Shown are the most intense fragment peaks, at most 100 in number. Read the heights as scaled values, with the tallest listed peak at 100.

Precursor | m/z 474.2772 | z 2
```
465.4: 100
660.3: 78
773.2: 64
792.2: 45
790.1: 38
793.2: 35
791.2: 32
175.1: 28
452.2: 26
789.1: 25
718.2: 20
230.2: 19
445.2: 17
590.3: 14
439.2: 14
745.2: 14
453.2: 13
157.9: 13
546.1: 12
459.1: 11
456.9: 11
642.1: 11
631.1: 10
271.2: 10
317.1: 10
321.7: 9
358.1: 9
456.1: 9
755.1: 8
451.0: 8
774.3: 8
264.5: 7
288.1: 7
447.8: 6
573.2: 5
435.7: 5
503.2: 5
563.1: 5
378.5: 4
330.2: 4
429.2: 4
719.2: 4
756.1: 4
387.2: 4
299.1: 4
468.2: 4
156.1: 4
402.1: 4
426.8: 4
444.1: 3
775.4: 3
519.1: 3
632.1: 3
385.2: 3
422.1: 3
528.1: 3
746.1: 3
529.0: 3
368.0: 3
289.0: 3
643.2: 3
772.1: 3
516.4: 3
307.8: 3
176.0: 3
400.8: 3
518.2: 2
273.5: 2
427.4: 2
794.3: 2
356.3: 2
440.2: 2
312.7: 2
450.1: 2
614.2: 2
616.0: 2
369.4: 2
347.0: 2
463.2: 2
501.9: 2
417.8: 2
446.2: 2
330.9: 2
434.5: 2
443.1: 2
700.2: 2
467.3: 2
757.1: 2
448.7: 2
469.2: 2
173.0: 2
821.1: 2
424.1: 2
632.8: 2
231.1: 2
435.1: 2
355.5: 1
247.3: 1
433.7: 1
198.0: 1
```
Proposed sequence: (tmt)-QASGSLR
ID confidence: fairly confident
Modified residues: a TMT 6/10/11-plex tag on the N-terminus | Theoretical neutral mass: 946.5399 Da | Explained intensity: 37% | Bonds covered: 5 of 6 | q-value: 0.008 | Observed mass: 946.540 Da | Stretches of unproven order: G4-S5
Ion assignments:
y1 175.1
y2 288.1
y6 590.3
b1 358.1
b2 429.2
b3 516.4
b5 660.3
b6 773.2
y1-NH3 157.9
y2-NH3 271.2
a1 330.2
p-H2O++ 465.4
b6 M+1 774.3

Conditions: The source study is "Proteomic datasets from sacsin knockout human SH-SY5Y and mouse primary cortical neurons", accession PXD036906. Sampled organism(s): Mus musculus. Digestion enzyme: trypsin. Fragmentation was carried out by CID. Fragment m/z values are accurate only to about 0.5.